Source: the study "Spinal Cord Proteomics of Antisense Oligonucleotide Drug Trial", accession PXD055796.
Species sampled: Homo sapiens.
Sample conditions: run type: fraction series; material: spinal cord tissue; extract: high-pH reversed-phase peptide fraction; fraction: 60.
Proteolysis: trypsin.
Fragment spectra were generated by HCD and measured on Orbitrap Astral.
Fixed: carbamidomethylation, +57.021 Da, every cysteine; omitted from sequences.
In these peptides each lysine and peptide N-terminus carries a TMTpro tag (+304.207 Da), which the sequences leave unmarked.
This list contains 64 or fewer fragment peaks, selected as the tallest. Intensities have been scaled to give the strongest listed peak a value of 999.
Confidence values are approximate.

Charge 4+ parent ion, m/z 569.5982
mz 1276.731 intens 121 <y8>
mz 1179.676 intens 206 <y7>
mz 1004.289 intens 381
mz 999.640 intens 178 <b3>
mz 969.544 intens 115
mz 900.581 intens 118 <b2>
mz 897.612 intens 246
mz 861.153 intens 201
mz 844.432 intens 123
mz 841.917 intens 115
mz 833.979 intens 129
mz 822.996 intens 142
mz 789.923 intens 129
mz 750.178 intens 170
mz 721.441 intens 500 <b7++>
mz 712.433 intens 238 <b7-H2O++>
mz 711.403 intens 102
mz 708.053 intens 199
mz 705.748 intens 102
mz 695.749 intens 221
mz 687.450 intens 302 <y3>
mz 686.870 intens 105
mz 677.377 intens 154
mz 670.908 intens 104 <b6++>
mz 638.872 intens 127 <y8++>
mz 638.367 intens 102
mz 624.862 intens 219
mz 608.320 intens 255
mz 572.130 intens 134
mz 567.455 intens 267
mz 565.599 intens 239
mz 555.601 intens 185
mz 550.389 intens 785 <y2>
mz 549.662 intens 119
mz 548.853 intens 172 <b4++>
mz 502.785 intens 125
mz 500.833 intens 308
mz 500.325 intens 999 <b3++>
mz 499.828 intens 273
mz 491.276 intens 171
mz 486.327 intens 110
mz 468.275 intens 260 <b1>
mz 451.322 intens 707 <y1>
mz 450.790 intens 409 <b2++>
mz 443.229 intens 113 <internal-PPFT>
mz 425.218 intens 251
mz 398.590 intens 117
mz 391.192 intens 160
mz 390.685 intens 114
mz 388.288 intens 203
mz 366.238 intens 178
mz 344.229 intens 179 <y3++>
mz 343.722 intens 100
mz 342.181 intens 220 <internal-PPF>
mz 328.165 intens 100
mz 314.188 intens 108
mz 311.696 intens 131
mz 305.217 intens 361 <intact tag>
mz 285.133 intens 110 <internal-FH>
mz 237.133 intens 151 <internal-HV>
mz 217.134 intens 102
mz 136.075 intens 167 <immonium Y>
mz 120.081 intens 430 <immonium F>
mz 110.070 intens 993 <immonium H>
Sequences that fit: {"YKVPPFTFHVK": "confident, 99%"}
Elemental formula: C93[13C]21H174N18[15N]6O23 | Calculated mass: 2274.3710 Da | Precursor mass error: -3.2 ppm | Bond coverage: 9 of 10 | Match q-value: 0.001 | Source protein: Caveolae-associated protein 1 (CAVIN1, Q6NZI2) | Protein's organism: Homo sapiens | Order not fixed by the main ion series: P5-F6